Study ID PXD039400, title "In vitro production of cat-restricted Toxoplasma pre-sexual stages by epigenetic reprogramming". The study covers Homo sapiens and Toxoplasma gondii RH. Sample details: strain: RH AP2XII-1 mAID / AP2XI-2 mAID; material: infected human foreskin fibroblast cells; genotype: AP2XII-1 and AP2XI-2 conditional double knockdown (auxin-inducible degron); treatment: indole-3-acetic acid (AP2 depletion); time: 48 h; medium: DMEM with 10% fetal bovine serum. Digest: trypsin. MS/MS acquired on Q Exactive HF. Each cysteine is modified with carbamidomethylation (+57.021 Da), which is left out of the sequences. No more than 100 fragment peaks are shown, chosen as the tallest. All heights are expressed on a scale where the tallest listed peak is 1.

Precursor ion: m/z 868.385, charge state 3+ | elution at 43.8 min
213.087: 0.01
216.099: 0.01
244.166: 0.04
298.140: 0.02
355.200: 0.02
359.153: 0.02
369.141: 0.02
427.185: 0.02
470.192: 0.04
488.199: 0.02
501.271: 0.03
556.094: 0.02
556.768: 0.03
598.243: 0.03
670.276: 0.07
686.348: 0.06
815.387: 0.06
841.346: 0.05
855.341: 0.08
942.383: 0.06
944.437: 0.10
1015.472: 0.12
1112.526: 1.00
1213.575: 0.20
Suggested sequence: QTEEQANASQSSETPAEENAQEPK
Est. probability: 90%
Modifications: none
Formula: C103H163N31O48
Calculated mass: 2602.1267 Da
Explained intensity: 96%
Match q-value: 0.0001
Protein match: Rhoptry neck protein RON9 (TGRH88_048500, A0A7J6JWH1)
Taxon: Toxoplasma gondii
Neutral mass: 2602.133 Da
Residues the ladder does not order: Q1-E3, Q5-E13, N19-A20, Q21-E22, P23-K24
Fragment annotation: y10 = 1112.526; y11 = 1213.575; y9 = 1015.472; y8 = 944.437; b8-NH3 = 855.341; b6-NH3 = 670.276; b9-NH3 = 942.383; y7 = 815.387; y6 = 686.348; y2 = 244.166; b4-H2O = 470.192; b5-H2O = 598.243; y4 = 501.271; y10++ = 556.768; int PAEE = 427.185; b4 = 488.199; y3-H2O = 355.200; int PAE = 298.140; b3 = 359.153; b2-NH3 = 213.087; int SQ = 216.099